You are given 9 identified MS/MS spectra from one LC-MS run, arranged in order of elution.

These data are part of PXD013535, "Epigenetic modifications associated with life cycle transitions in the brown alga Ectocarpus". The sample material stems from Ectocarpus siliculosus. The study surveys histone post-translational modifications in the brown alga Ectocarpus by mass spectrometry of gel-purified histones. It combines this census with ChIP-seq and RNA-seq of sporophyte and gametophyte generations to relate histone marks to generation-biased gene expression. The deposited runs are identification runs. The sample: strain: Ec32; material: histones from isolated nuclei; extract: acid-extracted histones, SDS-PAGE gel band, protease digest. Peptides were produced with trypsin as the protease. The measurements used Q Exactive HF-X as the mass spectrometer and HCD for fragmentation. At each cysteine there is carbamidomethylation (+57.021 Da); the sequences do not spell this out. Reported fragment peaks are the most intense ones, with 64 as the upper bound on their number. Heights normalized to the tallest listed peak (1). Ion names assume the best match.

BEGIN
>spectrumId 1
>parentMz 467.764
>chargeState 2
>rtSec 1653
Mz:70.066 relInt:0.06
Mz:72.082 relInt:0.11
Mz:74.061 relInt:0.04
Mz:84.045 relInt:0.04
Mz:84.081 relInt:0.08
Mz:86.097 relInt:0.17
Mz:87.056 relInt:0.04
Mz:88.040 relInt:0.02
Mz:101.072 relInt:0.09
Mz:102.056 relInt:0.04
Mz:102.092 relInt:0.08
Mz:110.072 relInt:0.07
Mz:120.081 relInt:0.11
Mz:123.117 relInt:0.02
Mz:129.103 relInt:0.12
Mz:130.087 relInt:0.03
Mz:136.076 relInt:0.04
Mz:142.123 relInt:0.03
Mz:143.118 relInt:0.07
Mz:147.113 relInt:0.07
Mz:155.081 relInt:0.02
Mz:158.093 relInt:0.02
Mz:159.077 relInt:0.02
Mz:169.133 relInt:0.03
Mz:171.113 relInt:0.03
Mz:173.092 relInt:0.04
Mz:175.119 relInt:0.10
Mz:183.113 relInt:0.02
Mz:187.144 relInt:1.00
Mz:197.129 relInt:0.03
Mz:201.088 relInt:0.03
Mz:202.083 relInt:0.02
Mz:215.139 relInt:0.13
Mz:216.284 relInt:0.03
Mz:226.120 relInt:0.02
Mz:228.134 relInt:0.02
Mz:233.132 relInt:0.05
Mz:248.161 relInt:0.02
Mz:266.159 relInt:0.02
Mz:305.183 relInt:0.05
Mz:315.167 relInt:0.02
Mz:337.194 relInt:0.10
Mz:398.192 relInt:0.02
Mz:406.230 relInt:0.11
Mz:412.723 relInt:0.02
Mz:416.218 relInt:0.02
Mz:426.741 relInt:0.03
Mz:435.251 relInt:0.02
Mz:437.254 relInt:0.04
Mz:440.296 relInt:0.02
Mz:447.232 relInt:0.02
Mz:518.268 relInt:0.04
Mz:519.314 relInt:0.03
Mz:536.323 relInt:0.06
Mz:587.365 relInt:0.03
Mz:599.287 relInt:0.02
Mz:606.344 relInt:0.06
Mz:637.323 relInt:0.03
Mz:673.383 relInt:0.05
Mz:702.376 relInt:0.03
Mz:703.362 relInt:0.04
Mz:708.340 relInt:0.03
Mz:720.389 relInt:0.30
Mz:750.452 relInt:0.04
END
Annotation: 187.144 a2, 720.389 y7, 86.097 imm(L/I), 215.139 b2, 129.103 y1-H2O, 406.230 y4, 84.081 imm(K-NH3), 147.113 y1, 606.344 y6, 305.183 y3, 74.061 a1, 87.056 imm(N), 703.362 y7-NH3, 702.376 y7-H2O, 130.087 y1-NH3, 197.129 b2-H2O, 519.314 y5, 228.134 internal-IN, 202.083 internal-NS, 416.218 b4, 315.167 internal-INS, 159.077 internal-TG, 248.161 y2
Candidate sequences:
1) TINSITGTK	high
PTMs: none
Monoisotopic mass: 933.5131 Da
Backbone bonds with an ion: 7 of 8
Protein's organism: Ectocarpus siliculosus

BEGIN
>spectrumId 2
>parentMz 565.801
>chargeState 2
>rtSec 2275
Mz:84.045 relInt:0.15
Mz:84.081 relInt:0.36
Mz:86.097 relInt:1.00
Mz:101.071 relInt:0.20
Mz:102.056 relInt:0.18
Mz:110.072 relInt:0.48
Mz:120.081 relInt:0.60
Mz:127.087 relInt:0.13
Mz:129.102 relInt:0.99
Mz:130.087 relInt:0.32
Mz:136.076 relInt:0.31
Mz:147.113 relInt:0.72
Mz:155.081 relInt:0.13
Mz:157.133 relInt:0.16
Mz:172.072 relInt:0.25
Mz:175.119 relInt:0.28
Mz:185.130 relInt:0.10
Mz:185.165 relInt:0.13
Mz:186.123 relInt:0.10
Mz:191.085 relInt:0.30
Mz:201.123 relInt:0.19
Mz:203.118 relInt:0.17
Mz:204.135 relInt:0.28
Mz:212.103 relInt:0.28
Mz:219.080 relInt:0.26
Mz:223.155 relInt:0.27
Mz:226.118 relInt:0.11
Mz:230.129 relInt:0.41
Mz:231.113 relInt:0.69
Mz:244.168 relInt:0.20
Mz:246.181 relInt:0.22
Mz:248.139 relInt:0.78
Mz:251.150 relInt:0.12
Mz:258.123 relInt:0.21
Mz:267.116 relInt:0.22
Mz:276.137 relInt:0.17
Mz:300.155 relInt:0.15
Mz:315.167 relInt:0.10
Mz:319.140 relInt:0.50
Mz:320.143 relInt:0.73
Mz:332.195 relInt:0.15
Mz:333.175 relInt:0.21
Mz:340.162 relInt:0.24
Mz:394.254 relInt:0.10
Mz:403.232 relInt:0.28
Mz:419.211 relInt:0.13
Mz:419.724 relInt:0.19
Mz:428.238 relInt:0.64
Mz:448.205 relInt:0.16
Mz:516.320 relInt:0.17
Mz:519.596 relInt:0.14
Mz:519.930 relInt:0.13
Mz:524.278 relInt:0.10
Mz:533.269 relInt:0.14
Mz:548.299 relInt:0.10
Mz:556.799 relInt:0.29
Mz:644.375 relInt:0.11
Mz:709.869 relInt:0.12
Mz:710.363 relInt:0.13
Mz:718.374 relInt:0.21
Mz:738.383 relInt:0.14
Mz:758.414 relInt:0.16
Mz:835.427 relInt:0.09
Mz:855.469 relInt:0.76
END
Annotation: 86.097 imm(L/I), 129.102 y1-H2O, 248.139 a2, 855.469 y8, 147.113 y1, 428.238 y8(2+), 120.081 imm(F), 84.081 imm(K-NH3), 130.087 y1-NH3, 556.799 precursor-H2O(2+), 204.135 y2, 212.103 internal-PN, 403.232 y4, 340.162 internal-PNQ, 258.123 b2-H2O, 101.071 a1, 419.724 y8-NH3(2+), 276.137 b2, 516.320 y5, 758.414 y7, 157.133 internal-LA-CO, 332.195 y3, 84.045 imm(Q-NH3), 710.363 b6-H2O, 644.375 y6, 186.123 y2-H2O, 185.130 internal-LA, 315.167 y3-NH3
Candidate sequences:
1) QFPNQLAQGK	high
PTMs: none
Monoisotopic mass: 1129.5880 Da
Backbone bonds with an ion: 8 of 9
Protein's organism: Ectocarpus siliculosus

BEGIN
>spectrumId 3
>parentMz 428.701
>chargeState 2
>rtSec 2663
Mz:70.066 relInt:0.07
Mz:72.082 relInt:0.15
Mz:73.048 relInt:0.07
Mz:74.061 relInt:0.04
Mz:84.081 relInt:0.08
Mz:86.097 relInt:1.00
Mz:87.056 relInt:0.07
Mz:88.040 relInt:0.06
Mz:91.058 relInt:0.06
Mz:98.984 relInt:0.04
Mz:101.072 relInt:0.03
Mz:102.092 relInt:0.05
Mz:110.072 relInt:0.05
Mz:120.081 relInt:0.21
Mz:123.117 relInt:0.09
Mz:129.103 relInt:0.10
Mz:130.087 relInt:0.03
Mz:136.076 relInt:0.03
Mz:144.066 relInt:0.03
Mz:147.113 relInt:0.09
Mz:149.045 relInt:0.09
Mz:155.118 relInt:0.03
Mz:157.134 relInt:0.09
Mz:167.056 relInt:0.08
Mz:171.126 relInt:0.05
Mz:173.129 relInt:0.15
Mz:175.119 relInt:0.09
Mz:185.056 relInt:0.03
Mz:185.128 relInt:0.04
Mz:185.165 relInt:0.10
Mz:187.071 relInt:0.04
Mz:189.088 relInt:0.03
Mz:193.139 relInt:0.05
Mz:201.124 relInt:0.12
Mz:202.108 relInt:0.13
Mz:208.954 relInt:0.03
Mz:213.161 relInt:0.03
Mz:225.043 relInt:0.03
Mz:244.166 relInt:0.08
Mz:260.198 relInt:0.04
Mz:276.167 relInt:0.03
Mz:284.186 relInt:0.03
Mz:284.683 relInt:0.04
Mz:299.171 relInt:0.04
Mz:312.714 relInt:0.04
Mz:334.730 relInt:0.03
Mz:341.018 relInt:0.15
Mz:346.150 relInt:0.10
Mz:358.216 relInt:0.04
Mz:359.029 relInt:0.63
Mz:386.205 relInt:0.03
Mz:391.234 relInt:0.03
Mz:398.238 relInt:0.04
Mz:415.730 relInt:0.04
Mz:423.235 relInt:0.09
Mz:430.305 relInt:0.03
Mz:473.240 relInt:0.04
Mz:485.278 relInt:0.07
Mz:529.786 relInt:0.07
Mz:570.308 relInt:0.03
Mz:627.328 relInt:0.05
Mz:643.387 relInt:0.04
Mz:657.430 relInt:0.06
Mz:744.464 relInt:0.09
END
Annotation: 120.081 imm(F), 175.119 y1, 423.235 y3, 87.056 a1, 88.040 imm(D), 627.328 y5, 74.061 imm(T), 276.167 y2, 570.308 y4
Candidate sequences:
1) NDGFFTR	fairly high
PTMs: none
Monoisotopic mass: 855.3875 Da
Backbone bonds with an ion: 5 of 6
Protein's organism: Ectocarpus siliculosus

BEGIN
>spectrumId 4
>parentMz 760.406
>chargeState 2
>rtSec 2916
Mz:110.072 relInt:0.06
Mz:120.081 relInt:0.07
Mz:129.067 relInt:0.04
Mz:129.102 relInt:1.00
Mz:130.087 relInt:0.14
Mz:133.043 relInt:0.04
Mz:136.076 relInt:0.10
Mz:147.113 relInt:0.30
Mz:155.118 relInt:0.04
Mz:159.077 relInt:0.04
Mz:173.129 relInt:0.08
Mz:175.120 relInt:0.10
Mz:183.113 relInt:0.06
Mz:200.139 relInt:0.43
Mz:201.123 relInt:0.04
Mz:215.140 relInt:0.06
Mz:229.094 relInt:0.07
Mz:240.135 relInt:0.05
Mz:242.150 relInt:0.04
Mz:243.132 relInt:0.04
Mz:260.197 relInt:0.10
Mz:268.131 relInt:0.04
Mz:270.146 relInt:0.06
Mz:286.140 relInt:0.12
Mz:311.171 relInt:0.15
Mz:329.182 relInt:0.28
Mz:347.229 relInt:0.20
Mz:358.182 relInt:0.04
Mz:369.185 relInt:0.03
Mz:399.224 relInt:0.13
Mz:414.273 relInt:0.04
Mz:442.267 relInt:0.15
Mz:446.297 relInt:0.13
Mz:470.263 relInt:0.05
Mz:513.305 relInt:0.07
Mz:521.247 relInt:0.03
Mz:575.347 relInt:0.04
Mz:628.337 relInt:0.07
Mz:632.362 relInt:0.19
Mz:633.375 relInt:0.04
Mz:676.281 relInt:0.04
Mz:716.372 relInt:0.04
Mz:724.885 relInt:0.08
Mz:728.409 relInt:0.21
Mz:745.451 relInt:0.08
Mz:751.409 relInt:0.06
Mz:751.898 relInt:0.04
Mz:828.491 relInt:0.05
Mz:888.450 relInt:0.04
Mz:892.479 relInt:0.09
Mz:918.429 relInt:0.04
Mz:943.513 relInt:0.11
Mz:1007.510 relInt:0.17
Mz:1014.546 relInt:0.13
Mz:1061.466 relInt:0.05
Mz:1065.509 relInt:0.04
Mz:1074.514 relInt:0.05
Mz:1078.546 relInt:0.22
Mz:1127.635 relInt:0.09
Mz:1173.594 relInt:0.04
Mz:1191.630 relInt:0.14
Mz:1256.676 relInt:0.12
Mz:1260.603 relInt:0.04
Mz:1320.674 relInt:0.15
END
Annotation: 129.102 y1-H2O, 200.139 b2, 147.113 y1, 329.182 b3, 1078.546 y10, 728.409 precursor-CH4SO(2+), 347.229 y3, 632.362 y6, 1007.510 y9, 1320.674 y12, 442.267 b4, 311.171 b3-H2O, 1191.630 y11, 130.087 y1-NH3, 399.224 internal-IGEV, 446.297 y4, 1014.546 y10-CH4SO, 1256.676 y12-CH4SO, 286.140 internal-GEV, 943.513 y9-CH4SO, 260.197 y2, 892.479 y8, 1127.635 y11-CH4SO, 724.885 y13(2+), 745.451 y7, 173.129 internal-SI-CO, 513.305 b5, 628.337 b6, 215.140 internal-EL-CO, 183.113 b2-NH3, 1074.514 b10, 888.450 b8, 201.123 internal-SI, 751.898 precursor-NH3(2+), 268.131 internal-GEV-H2O, 716.372 y13-NH3(2+), 243.132 internal-EL, 414.273 a4
Candidate sequences:
1) AKELADM[Oxidation]IGEVSIK	high
PTMs: oxidation on M7
Monoisotopic mass: 1518.7963 Da
Backbone bonds with an ion: 12 of 13
Protein's organism: Ectocarpus siliculosus

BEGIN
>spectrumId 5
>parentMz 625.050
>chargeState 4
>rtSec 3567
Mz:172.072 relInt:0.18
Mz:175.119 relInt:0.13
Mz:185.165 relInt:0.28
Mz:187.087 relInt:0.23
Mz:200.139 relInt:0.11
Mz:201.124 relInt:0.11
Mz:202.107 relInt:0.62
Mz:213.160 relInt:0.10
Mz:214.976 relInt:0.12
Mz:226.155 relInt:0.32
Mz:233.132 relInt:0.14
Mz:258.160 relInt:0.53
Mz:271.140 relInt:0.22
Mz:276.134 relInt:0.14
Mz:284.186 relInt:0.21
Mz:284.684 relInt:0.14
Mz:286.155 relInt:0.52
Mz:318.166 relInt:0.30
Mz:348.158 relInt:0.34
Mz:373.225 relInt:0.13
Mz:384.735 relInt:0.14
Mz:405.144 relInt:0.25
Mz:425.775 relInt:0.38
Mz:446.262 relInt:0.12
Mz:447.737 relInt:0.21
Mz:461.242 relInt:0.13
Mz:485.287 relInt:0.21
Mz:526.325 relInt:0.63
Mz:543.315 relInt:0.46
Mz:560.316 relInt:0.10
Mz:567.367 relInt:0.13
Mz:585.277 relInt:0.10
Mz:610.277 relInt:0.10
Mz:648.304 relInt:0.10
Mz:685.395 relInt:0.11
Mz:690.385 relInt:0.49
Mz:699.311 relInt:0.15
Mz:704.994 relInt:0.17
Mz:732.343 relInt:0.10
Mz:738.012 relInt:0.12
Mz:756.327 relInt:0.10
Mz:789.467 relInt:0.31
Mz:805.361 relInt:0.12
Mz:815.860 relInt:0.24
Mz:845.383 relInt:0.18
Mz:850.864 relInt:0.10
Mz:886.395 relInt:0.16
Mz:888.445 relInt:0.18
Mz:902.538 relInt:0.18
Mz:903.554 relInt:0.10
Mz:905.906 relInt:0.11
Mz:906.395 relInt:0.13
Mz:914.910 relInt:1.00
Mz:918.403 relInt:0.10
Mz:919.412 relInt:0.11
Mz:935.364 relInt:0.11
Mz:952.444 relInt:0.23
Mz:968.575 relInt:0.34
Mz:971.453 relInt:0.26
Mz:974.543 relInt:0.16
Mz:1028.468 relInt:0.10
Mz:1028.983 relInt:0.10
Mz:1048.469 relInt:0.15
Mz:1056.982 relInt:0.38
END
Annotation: 914.910 y15(2+), 258.160 a2, 286.155 b2, 1056.982 y18(2+), 971.453 y16(2+), 271.140 internal-VGN, 447.737 y7(2+), 704.994 y18(3+), 886.395 y14(2+), 1048.469 y18-NH3(2+), 906.395 y15-NH3(2+), 738.012 y19(3+), 905.906 y15-H2O(2+), 610.277 y15(3+), 1028.468 y17(2+)
Candidate sequences:
1) VWVGNLGSTCEERDLRDEFSK	fairly high
PTMs: only the fixed ones
Monoisotopic mass: 2496.1703 Da
Backbone bonds with an ion: 7 of 20
Protein's organism: Ectocarpus siliculosus
Likely co-fragmented peptide: LSM[Oxidation]IVFPKPTT, 2+, precursor 625.35. Ions: 201.124 b2, 318.166 y3, 348.158 b3, 446.262 y4, 461.242 b4, 543.315 y5, 690.385 y6, 902.538 y8

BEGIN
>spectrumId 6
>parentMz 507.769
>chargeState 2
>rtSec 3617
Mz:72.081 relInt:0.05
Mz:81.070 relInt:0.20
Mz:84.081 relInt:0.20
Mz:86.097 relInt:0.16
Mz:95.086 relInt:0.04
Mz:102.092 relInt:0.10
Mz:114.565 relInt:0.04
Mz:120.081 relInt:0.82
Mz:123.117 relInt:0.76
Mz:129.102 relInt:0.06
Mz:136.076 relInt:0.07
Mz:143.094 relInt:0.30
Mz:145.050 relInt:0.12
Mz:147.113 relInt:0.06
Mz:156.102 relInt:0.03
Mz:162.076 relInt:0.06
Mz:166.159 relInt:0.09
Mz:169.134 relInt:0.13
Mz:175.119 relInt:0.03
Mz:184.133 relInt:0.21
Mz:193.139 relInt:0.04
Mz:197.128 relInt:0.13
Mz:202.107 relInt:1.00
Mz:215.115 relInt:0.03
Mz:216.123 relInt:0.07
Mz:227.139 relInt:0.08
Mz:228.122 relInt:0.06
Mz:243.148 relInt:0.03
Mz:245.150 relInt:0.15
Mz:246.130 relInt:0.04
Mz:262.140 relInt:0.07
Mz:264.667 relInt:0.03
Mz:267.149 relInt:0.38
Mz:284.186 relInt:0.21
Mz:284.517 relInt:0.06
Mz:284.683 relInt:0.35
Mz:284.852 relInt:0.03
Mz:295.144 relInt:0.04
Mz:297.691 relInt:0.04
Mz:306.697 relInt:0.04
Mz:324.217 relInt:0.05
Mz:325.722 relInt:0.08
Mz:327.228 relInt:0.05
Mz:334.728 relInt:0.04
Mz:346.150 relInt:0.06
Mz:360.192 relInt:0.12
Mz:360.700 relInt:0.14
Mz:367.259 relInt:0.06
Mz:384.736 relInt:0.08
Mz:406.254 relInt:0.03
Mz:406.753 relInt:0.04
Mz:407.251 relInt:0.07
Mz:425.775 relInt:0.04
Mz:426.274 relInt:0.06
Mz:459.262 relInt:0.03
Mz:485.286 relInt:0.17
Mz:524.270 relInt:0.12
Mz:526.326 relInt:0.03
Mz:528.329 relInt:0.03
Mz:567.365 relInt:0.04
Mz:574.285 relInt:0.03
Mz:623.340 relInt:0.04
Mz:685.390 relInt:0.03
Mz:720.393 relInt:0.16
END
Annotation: 120.081 imm(F), 267.149 a2, 84.081 imm(K-NH3), 720.393 y6, 360.700 y6(2+), 360.192 internal-PVY, 524.270 y4, 262.140 y2, 136.076 imm(Y), 147.113 y1, 129.102 y1-H2O, 72.081 imm(V), 295.144 b2, 623.340 y5, 459.262 internal-PVYV, 574.285 internal-PVYVD
Candidate sequences:
1) FFPVYVDK	high
PTMs: none
Monoisotopic mass: 1013.5222 Da
Backbone bonds with an ion: 5 of 7
Protein's organism: Ectocarpus siliculosus

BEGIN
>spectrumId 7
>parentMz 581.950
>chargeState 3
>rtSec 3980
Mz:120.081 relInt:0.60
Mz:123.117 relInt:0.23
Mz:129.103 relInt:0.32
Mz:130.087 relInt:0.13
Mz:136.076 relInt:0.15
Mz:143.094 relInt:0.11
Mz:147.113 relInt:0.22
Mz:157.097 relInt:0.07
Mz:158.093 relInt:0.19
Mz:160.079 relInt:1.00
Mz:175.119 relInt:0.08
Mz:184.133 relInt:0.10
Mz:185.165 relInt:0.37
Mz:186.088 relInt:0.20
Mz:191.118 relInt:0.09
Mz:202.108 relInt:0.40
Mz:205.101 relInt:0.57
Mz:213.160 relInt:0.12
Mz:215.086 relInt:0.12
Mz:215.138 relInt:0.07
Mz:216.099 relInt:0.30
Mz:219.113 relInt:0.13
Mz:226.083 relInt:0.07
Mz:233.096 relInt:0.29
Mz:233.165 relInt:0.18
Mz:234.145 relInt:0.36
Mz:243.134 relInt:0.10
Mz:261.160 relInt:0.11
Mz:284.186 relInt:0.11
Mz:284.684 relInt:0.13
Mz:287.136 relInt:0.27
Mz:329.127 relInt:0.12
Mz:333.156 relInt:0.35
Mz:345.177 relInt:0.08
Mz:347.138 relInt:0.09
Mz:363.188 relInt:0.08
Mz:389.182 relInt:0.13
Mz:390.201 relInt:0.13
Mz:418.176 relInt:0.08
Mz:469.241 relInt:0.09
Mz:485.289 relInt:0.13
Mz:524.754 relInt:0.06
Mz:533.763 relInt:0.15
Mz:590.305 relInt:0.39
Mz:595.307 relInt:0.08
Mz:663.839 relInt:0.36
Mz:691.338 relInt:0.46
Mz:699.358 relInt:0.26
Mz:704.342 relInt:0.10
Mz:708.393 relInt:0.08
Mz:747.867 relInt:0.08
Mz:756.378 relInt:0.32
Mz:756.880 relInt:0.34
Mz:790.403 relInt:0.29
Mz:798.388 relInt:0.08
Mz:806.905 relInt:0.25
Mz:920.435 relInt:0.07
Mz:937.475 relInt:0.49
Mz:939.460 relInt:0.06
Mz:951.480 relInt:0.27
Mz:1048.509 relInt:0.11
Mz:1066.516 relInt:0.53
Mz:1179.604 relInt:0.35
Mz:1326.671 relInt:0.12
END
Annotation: 120.081 imm(F), 205.101 a2, 1066.516 y9, 937.475 y8, 691.338 y6, 590.305 y10(2+), 234.145 y2, 663.839 y11(2+), 1179.604 y10, 333.156 internal-NAF, 756.880 y13(2+) M+1, 129.103 y1-H2O, 756.378 y13(2+), 216.099 internal-TN, 790.403 y7, 233.096 b2, 287.136 internal-TNA, 699.358 y12(2+), 806.905 y14(2+), 147.113 y1, 186.088 internal-NA, 158.093 internal-NA-CO, 233.165 internal-FL-CO, 533.763 y9(2+), 219.113 internal-AF, 130.087 y1-NH3, 390.201 internal-FLE, 329.127 b3-H2O, 1326.671 y11, 215.086 b2-H2O, 261.160 internal-FL, 1048.509 y9-H2O, 243.134 internal-LE, 347.138 b3, 469.241 y8(2+), 191.118 internal-AF-CO, 798.388 y14-NH3(2+), 418.176 b4, 747.867 y13-NH3(2+), 345.177 y3-H2O, 363.188 y3, 157.097 internal-VG, 215.138 internal-LE-CO, 524.754 y9-H2O(2+)
Candidate sequences:
1) MTNAFLEFVGRDESK	high
PTMs: none
Monoisotopic mass: 1742.8298 Da
Backbone bonds with an ion: 12 of 14

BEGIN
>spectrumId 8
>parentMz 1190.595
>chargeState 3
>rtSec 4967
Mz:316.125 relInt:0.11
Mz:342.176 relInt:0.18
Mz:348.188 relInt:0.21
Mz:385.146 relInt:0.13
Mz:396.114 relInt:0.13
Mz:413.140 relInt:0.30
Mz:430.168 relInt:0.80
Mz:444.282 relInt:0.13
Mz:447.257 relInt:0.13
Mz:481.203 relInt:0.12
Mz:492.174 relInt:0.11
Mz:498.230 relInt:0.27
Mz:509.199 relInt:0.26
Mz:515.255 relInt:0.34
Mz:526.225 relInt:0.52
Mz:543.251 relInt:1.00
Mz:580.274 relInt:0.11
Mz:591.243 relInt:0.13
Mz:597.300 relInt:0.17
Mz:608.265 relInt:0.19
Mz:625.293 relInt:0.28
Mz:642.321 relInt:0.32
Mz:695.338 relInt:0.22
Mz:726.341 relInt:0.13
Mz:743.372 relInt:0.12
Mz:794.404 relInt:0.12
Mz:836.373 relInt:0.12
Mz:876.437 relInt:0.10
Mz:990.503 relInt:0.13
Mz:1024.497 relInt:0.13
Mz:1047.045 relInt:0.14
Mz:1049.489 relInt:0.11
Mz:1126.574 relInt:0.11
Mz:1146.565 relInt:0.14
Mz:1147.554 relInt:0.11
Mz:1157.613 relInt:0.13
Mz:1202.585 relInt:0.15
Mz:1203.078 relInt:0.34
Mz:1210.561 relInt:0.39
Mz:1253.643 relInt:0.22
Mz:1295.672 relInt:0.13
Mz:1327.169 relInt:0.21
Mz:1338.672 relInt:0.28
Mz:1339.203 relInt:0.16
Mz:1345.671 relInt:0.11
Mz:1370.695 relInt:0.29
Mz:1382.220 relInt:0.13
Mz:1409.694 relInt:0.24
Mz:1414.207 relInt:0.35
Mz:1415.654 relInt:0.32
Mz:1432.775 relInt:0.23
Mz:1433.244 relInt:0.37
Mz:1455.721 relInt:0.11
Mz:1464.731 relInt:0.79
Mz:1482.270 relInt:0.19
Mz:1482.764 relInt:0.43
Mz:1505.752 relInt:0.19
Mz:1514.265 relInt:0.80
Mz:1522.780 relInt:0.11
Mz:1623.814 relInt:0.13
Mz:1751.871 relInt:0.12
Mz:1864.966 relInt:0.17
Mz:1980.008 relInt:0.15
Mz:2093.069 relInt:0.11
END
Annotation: 543.251 b5, 430.168 b4, 1514.265 y28(2+), 1464.731 y27(2+), 526.225 b5-NH3, 1482.764 y28-CH4SO(2+) M+1, 1210.561 y11, 1414.207 y26(2+), 515.255 a5, 642.321 b6, 413.140 b4-NH3, 1370.695 y25(2+), 1338.672 y12, 625.293 b6-NH3, 1409.694 y13, 1253.643 y23(2+), 695.338 y6, 1327.169 y24(2+), 348.188 y3, 1505.752 y14-NH3, 1482.270 y28-CH4SO(2+), 342.176 internal-NNI, 1864.966 y17, 1980.008 y18, 1146.565 y11-CH4SO, 1047.045 y19(2+), 726.341 b7-NH3, 447.257 y4, 1024.497 y9, 990.503 y18(2+), 1623.814 y15, 1751.871 y16, 794.404 y7, 743.372 b7, 1455.721 y27-H2O(2+), 316.125 b3, 2093.069 y19, 1522.780 y14, 876.437 y16(2+)
Candidate sequences:
1) SNNNIVTSSFEGQVIDIQTLAKGETEVTM[Oxidation]VNSK	high
PTMs: oxidation on M29
Monoisotopic mass: 3568.7567 Da
Backbone bonds with an ion: 22 of 32
Protein's organism: Ectocarpus siliculosus

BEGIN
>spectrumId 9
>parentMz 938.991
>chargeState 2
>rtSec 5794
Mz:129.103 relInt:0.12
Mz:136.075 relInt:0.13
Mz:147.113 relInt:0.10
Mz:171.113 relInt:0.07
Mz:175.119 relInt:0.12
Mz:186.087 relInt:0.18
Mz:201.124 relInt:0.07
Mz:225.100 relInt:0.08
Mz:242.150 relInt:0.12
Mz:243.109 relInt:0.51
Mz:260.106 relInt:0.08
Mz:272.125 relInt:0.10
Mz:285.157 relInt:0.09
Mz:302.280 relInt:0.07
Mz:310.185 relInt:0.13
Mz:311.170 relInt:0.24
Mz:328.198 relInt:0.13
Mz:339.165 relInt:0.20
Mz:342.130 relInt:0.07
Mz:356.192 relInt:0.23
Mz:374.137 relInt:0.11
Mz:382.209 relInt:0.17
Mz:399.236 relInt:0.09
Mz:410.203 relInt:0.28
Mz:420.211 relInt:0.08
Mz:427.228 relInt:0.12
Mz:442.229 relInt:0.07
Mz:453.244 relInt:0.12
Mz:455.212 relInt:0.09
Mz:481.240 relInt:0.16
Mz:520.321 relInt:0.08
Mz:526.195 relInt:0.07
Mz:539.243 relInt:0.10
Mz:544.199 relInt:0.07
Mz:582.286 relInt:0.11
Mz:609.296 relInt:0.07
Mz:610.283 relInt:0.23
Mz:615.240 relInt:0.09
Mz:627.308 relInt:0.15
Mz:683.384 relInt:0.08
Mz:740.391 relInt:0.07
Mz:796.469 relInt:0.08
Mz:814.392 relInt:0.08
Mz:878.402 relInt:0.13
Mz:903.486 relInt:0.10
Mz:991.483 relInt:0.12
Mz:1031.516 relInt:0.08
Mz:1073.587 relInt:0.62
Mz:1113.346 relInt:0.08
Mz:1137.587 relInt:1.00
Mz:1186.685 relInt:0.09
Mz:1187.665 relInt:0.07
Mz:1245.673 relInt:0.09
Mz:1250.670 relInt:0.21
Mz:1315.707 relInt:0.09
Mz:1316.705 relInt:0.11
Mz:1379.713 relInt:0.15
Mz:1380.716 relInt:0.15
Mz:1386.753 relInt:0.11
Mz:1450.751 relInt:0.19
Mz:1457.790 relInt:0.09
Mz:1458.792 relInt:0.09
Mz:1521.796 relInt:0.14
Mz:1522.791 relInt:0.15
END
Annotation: 1137.587 y9, 1073.587 y9-CH4SO, 243.109 b3, 410.203 b5-NH3, 610.283 b7-NH3, 356.192 b4, 1250.670 y10, 339.165 b4-NH3, 1450.751 y12, 186.087 b2, 481.240 b6-NH3, 1380.716 y11 M+1, 1379.713 y11, 1522.791 y13 M+1, 627.308 b7, 1521.796 y13, 328.198 a4, 136.075 imm(Y), 242.150 internal-GLA, 129.103 y1-H2O, 427.228 b5, 1386.753 y12-CH4SO, 1316.705 y11-CH4SO M+1, 272.125 internal-AAE, 903.486 y16(2+), 147.113 y1, 285.157 internal-NGL, 1458.792 y13-CH4SO M+1, 1315.707 y11-CH4SO, 1457.790 y13-CH4SO, 399.236 a5, 455.212 internal-IPED, 225.100 b3-H2O, 520.321 y4, 683.384 y5, 796.469 y6, 609.296 b7-H2O, 171.113 internal-GL, 342.130 internal-PED, 740.391 b8
Candidate sequences:
1) ANGLAAEIPEDLYM[Oxidation]LIK	high
PTMs: oxidation on M14
Monoisotopic mass: 1875.9652 Da
Backbone bonds with an ion: 12 of 16